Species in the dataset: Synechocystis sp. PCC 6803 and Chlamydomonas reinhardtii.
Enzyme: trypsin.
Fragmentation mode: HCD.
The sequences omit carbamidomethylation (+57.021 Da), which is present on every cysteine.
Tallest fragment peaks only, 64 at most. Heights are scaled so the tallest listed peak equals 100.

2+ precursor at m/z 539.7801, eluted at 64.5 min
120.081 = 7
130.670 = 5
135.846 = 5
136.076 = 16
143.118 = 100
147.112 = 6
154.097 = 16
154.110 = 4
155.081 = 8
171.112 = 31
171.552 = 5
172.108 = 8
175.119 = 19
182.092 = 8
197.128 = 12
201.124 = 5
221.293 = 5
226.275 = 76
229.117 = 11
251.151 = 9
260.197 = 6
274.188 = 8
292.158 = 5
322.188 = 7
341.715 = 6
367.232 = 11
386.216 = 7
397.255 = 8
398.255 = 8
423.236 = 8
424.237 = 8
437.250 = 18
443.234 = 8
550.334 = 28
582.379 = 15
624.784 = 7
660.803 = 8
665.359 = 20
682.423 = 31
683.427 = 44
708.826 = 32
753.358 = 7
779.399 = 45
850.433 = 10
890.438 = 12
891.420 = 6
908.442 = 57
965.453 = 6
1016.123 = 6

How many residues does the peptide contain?
A total of 9 residues.

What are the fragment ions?
175.12 [y1 +R], 274.19 [y2 +V], 437.25 [y3 +Y], 550.33 [y4 +L], 665.36 [y5 +D], 779.40 [y6 +N], 908.44 [y7 +E], 171.11 [b2 +GL], 890.44 [y7-H2O], 891.42 [y7-NH3], 143.12 [a2], 201.12 [int DL-CO], 229.12 [int DL], 136.08 [imm Y]

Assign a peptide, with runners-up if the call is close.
{"GLENDLYVR": 0.99}

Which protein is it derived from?
MoxR domain-containing protein (CHLRE_15g644051v5, A0A2K3CWY8, Chlamydomonas reinhardtii), residues 193 to 201.

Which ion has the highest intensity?
m/z 143.118 = a2; the first 2 residues (GL), charge 1+, minus CO.

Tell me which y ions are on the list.
y1, y2, y3, y4, y5, y6 and y7.

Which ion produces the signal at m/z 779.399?
m/z 779.399 is y6: the last 6 residues (NDLYVR), charge 1+.